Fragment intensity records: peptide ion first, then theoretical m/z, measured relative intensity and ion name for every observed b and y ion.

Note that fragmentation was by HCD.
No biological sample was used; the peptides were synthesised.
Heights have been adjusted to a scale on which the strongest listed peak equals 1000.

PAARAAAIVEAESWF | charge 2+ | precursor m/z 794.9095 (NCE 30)
<166.086, 272> y1
<169.097, 262> b2
<352.166, 334> y2
<411.253, 235> b9++
<475.775, 1000> b10++
<511.293, 471> b11++
<575.814, 218> b12++
<609.347, 232> b7
<619.330, 286> b13++
<722.431, 646> b8
<821.499, 633> b9
<950.542, 684> b10
<1021.579, 293> b11
<1150.621, 646> b12
<1237.654, 815> b13

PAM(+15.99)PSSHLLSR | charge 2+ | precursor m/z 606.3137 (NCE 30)
<169.097, 190> b2
<175.119, 84> y1
<262.151, 36> y2
<316.133, 372> b3
<375.235, 23> y3
<400.225, 28> y7++
<448.751, 109> y8++
<522.269, 225> y9++
<625.378, 29> y5
<799.442, 74> y7
<896.495, 1000> y8
<950.476, 26> b9
<1043.530, 38> y9
<1114.567, 23> y10

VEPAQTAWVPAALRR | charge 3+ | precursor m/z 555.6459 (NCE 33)
<175.119, 55> y1
<229.118, 144> b2
<326.171, 4> b3
<331.220, 2> y2
<342.219, 104> y6++
<391.753, 33> y7++
<444.304, 3> y3
<484.793, 88> y8++
<515.341, 6> y4
<520.312, 132> y9++
<570.835, 289> y10++
<586.378, 5> y5
<634.865, 354> y11++
<670.383, 391> y12++
<683.431, 120> y6
<718.910, 1000> y13++
<782.500, 17> y7
<783.431, 18> y14++
<968.579, 16> y8
<1039.616, 8> y9
<1140.664, 8> y10
<1268.722, 2> y11

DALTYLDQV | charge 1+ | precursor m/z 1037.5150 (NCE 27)
<187.071, 65> b2
<246.145, 263> y2
<300.155, 470> b3
<361.172, 317> y3
<401.203, 917> b4
<474.256, 354> y4
<564.266, 1000> b5
<637.319, 557> y5
<677.350, 976> b6
<738.367, 305> y6
<792.377, 459> b7
<851.451, 115> y7
<920.436, 395> b8

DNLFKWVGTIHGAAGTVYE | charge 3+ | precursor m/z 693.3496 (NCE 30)
<148.060, 860> y1
<230.077, 158> b2
<311.124, 1000> y2
<343.161, 251> b3
<480.751, 23> b8++
<490.230, 98> b4
<618.325, 36> b5
<656.346, 89> b11++
<684.857, 160> b12++
<720.375, 181> b13++
<755.894, 156> b14++
<784.404, 114> b15++
<804.404, 86> b6
<834.928, 365> b16++
<884.462, 306> b17++
<903.472, 75> b7
<924.986, 37> y17++
<1061.542, 44> b9

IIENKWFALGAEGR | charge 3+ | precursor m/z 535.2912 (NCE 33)
<175.119, 114> y1
<216.614, 13> y4++
<227.175, 201> b2
<232.140, 173> y2
<245.124, 15> y5++
<301.666, 27> y6++
<356.218, 19> b3
<361.183, 99> y3
<432.220, 127> y4
<470.261, 14> b4
<489.242, 1000> y5
<567.806, 62> y10++
<598.356, 31> b5
<602.326, 441> y6
<624.828, 31> y11++
<673.363, 354> y7
<689.349, 99> y12++
<745.891, 49> y13++
<784.435, 64> b6
<820.431, 418> y8
<931.504, 61> b7
<1002.541, 97> b8
<1006.510, 294> y9
<1134.605, 13> y10

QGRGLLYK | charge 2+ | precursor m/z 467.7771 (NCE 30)
<147.113, 773> y1
<200.109, 19> b4++
<310.176, 480> y2
<313.193, 40> b6++
<394.724, 23> b7++
<399.210, 121> b4
<423.260, 26> y3
<512.294, 246> b5
<625.378, 1000> b6
<788.441, 541> b7

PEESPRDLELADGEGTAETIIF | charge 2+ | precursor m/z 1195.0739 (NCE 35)
<166.086, 52> y1
<227.103, 711> b2
<279.170, 269> y2
<356.145, 375> b3
<443.177, 249> b4
<619.307, 167> b11++
<676.820, 448> b12++
<696.331, 119> b6
<705.331, 206> b13++
<769.852, 262> b14++
<798.363, 263> b15++
<811.358, 343> b7
<848.887, 119> b16++
<924.442, 182> b8
<1053.485, 1000> b9
<1166.569, 677> b10
<1237.606, 659> b11
<1352.633, 907> b12
<1409.654, 219> b13
<1538.697, 305> b14
<1595.718, 133> b15

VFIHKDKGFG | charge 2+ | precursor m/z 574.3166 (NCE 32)
<223.108, 145> y2
<247.144, 853> b2
<280.129, 22> y3
<360.228, 40> b3
<394.706, 921> y7++
<408.224, 104> y4
<434.756, 41> b7++
<451.248, 734> y8++
<463.266, 50> b8++
<497.287, 107> b4
<523.251, 239> y5
<524.782, 604> y9++
<536.801, 235> b9++
<625.382, 60> b5
<651.346, 710> y6
<740.409, 53> b6
<788.405, 1000> y7
<868.504, 44> b7
<901.489, 467> y8
<925.525, 57> b8
<1048.557, 65> y9

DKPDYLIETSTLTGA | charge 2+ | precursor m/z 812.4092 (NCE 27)
<147.076, 255> y2
<244.129, 303> b2
<248.124, 1000> y3
<361.208, 163> y4
<538.269, 252> b9++
<632.309, 129> b11++
<650.336, 151> y7
<732.356, 256> b6
<739.375, 439> b13++
<767.885, 156> b14++
<845.440, 602> b7
<974.483, 337> b8
<1075.531, 247> b9
<1263.610, 394> b11
<1376.694, 363> b12

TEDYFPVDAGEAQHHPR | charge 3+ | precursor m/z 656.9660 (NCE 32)
<175.119, 51> y1
<231.098, 247> b2
<272.172, 318> y2
<346.124, 336> b3
<409.231, 124> y3
<466.228, 19> y8++
<501.747, 97> y9++
<509.188, 51> b4
<546.290, 74> y4
<559.260, 122> y10++
<608.794, 72> y11++
<656.256, 19> b5
<657.321, 1000> y12++
<674.348, 53> y5
<730.855, 223> y13++
<745.385, 90> y6
<812.387, 43> y14++
<869.900, 90> y15++
<874.428, 35> y7
<931.449, 120> y8
<1002.486, 106> y9
<1117.513, 169> y10
<1216.582, 52> y11
<1313.635, 115> y12

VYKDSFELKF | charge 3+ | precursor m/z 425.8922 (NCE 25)
<166.086, 102> y1
<204.136, 4> y3++
<253.634, 5> b4++
<263.139, 39> b2
<268.658, 2> y4++
<294.181, 163> y2
<297.150, 10> b5++
<342.192, 20> y5++
<370.684, 9> b6++
<391.234, 2> b3
<407.265, 156> y3
<435.206, 13> b7++
<491.748, 1> b8++
<506.261, 49> b4
<507.269, 371> y8++
<536.308, 145> y4
<555.795, 5> b9++
<588.800, 1000> y9++
<593.293, 36> b5
<683.376, 23> y5
<740.361, 19> b6
<869.404, 11> b7
<885.435, 170> y7
<982.488, 8> b8
<1013.530, 13> y8

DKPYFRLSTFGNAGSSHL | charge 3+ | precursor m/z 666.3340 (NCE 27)
<132.102, 154> y1
<244.129, 164> b2
<269.161, 81> y2
<286.145, 17> y6++
<356.193, 19> y3
<443.225, 21> y4
<445.212, 11> y9++
<500.246, 75> y5
<571.283, 43> y6
<628.327, 100> b10++
<685.326, 18> y7
<742.348, 56> y8
<747.378, 44> y14++
<821.405, 52> b15++
<828.910, 71> y15++
<877.436, 1000> y16++